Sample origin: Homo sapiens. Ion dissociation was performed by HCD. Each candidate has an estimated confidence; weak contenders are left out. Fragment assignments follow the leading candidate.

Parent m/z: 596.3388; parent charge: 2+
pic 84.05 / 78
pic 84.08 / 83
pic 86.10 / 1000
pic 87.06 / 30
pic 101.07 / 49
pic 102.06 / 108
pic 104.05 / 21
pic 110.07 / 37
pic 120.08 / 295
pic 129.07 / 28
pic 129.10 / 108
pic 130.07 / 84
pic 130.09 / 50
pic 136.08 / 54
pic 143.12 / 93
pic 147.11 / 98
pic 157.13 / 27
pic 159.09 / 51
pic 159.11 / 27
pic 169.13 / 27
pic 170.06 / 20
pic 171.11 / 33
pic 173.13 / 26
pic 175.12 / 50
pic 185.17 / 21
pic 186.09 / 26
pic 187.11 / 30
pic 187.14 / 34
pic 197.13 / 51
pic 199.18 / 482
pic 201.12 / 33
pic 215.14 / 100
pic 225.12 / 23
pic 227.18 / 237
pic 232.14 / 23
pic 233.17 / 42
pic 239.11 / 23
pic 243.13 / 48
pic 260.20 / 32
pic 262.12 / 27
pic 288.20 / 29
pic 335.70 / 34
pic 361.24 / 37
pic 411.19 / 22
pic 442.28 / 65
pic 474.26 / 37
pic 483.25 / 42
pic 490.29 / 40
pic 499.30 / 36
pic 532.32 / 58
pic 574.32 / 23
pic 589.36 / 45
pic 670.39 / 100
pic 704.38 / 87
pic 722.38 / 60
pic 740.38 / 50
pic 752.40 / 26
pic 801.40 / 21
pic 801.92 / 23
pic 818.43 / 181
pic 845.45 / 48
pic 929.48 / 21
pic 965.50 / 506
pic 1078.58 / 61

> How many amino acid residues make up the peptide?
Its length is 10 residues.

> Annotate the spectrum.
m/z 84.08: immonium K-17
m/z 86.10: immonium L/I
m/z 87.06: immonium N
m/z 120.08: immonium F
m/z 129.10: y1-18
m/z 130.09: y1-17
m/z 147.11: y1
m/z 187.14: internal TL-28
m/z 197.13: internal TL-18
m/z 199.18: a2
m/z 215.14: internal TL
m/z 227.18: b2
m/z 260.20: y2
m/z 262.12: internal FN
m/z 361.24: y3
m/z 483.25: y8^2
m/z 490.29: y4
m/z 589.36: y5
m/z 704.38: y6
m/z 801.40: y7-17
m/z 818.43: y7
m/z 965.50: y8
m/z 1078.58: y9

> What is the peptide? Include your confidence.
LLFNDVQ(deam)TLK, probability 99%

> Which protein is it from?
Plectin (PLEC, Q15149), residues 588 to 597.

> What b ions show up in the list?
b2.

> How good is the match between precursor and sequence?
Expected m/z 596.3346; deviation +7.0 ppm.